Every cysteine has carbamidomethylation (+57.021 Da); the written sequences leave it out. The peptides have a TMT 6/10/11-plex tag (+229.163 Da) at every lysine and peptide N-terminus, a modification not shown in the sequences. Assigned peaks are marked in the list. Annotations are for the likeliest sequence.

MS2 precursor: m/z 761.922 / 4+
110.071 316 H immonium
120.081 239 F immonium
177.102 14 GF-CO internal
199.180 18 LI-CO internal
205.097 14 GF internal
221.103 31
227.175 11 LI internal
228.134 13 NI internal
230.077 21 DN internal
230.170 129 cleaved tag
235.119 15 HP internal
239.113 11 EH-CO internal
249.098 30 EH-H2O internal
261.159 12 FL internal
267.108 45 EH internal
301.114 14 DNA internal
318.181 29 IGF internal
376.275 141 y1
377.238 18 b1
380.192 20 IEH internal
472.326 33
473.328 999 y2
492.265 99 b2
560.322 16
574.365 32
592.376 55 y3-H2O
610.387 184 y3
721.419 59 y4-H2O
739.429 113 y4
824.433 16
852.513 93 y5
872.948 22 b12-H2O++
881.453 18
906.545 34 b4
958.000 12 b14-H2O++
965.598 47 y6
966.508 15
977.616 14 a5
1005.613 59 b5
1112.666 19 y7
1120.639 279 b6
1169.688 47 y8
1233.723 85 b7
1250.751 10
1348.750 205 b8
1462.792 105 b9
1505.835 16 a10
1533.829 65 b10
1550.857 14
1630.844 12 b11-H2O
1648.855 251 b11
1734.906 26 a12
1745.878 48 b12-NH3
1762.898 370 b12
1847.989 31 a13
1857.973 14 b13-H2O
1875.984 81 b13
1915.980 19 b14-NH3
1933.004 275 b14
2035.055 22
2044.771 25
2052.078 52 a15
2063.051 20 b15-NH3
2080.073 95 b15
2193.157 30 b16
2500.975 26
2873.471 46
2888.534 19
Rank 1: FDGKVDIDNADNIGFLIEHPK (confident)
Modifications: only the fixed ones; Formula: C130[13C]12H221N30[15N]3O40; Calculated mass: 3043.6587 Da; Bond coverage: 19 of 20; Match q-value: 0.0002

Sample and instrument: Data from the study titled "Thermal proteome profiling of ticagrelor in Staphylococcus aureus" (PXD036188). The analysed material came from Staphylococcus aureus. Cells or lysate treated with ticagrelor doses, heated across a temperature range; soluble protein collected, processed by modified SP3, trypsin-digested, TMT-labelled, analysed by shotgun LC-MS/MS on a Q Exactive Orbitrap. Sample conditions: tmt mix: ticagrelor doses and temperatures (2D thermal proteome profiling). Protein digestion was performed with trypsin. The experiment used Q Exactive as its mass spectrometer.